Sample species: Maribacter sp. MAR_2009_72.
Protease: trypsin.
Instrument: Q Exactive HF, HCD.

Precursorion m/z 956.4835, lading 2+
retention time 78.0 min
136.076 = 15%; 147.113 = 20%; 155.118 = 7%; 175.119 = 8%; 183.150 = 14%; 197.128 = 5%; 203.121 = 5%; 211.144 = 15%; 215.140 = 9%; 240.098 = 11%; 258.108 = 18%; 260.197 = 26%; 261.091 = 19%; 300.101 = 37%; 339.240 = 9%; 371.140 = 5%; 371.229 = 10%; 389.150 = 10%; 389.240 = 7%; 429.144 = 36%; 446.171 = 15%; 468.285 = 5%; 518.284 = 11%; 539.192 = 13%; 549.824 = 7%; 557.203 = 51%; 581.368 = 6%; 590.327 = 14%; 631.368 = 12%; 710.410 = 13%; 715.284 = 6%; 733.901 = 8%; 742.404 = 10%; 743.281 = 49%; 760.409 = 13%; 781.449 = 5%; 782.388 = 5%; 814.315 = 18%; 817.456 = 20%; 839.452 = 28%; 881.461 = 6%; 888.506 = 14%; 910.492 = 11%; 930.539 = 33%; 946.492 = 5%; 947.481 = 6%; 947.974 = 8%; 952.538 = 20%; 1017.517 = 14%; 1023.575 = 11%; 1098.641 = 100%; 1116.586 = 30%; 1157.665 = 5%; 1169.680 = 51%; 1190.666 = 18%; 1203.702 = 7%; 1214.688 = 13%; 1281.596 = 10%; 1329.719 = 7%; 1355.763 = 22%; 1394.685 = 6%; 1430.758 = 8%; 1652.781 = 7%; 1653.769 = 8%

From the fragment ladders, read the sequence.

The precursor at m/z 956.4835 with charge 2+ has a neutral mass of 1910.952 Da.

y series | from C-terminus | start H2O + H+ (19.018):
y1 147.113: +128.095 = K
y2 260.197: +113.084 = L/I
y3 389.240: +129.043 = E
y4 518.284: +129.044 = E
y5 631.368: +113.084 = L/I
y6 760.409: +129.041 = E
y7 888.506: +128.097 = K
y9 1098.641: +210.135 = a gap, perhaps L/I + P
y10 1169.680: +71.039 = A
y11 1355.763: +186.083 = W
From the last y ion to the whole peptide (MH+): 556.20 = an unassigned stretch

Beginning at a proton (1.007), read the b ions from the N-terminus:
b ion 300.101: +299.094 = an unassigned stretch
b ion 429.144: +129.043 = E
b ion 557.203: +128.059 = Q
b ion 743.281: +186.078 = W
b ion 814.315: +71.034 = A
b ion 1281.596: +467.281 = an unassigned stretch
b ion 1394.685: +113.089 = L/I

These steps get as far as [299.094]EQWA[210.135]KELEELK, leaving the gaps open. Leu and Ile weigh the same, so both are written L.

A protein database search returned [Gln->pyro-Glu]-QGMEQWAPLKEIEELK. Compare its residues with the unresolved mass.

Gap 299.094 -> [Gln->pyro-Glu]-QGM (299.094)
Gap 210.135 -> PL (210.137)
Peptide mass: 1910.945 Da (calculated).

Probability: 99%
Assignments: y1 = 147.113; int. PL-CO = 183.150; int. PL = 211.144; int. EQ-H2O = 240.098; int. EQ = 258.108; y2 = 260.197; int. ME = 261.091; b3 = 300.101; int. PLK = 339.240; int. MEQ-H2O = 371.140; y3-H2O = 371.229; int. MEQ = 389.150; y3 = 389.240; b4 = 429.144; int. GMEQ = 446.171; int. PLKE = 468.285; y4 = 518.284; b5-H2O = 539.192; y9++ = 549.824; b5 = 557.203; int. PLKEI = 581.368; y5 = 631.368; int. PLKEIE = 710.410; a6 = 715.284; y12-NH3++ = 733.901; b6 = 743.281; y6 = 760.409; b7 = 814.315; y7 = 888.506; precursor-H2O++ = 947.481; precursor-NH3++ = 947.974; y9 = 1098.641; y10 = 1169.680; b11 = 1281.596; y11 = 1355.763; b12 = 1394.685